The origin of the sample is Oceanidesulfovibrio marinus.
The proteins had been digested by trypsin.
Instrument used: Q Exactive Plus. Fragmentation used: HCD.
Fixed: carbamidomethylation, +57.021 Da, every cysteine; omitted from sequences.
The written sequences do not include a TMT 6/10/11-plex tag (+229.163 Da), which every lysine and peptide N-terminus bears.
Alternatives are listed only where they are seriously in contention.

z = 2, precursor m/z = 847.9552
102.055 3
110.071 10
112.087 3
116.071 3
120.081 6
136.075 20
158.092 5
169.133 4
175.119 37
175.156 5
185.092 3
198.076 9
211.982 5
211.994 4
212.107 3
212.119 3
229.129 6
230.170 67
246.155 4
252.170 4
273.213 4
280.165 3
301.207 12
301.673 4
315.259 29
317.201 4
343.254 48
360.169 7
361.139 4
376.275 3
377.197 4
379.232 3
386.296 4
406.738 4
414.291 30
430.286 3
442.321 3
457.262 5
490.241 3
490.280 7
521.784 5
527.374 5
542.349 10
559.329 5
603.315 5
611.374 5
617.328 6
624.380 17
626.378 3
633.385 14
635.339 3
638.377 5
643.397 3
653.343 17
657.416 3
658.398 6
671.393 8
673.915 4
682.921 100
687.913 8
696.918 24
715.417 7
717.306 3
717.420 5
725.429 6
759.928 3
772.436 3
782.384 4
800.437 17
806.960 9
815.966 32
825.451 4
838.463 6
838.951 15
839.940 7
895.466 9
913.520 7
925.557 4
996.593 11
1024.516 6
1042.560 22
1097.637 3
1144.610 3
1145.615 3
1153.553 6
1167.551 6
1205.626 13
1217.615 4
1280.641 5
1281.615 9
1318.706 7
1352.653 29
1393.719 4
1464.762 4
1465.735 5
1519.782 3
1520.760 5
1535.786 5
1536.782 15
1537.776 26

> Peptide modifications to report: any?
No.

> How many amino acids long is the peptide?
It contains 12 residues.

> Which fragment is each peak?
102.055 imm(E)
112.087 imm(R-NH3)
136.075 imm(Y)
158.092 y1-NH3
175.119 y1
229.129 y2-NH3
230.170 intact tag
246.155 y2
315.259 a1
343.254 b1
360.169 y3-NH3
377.197 y3
386.296 a2
414.291 b2
490.280 y4
542.349 b3
643.397 a4
653.343 y5
671.393 b4
772.436 a5
782.384 y6
800.437 b5
838.951 prec-H2O^2
895.466 y7
913.520 b6
1024.516 y8
1042.560 b7
1153.553 y9
1205.626 b8
1281.615 y10
1318.706 b9
1352.653 y11

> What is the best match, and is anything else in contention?
IAQEEIEYLMAR (99%)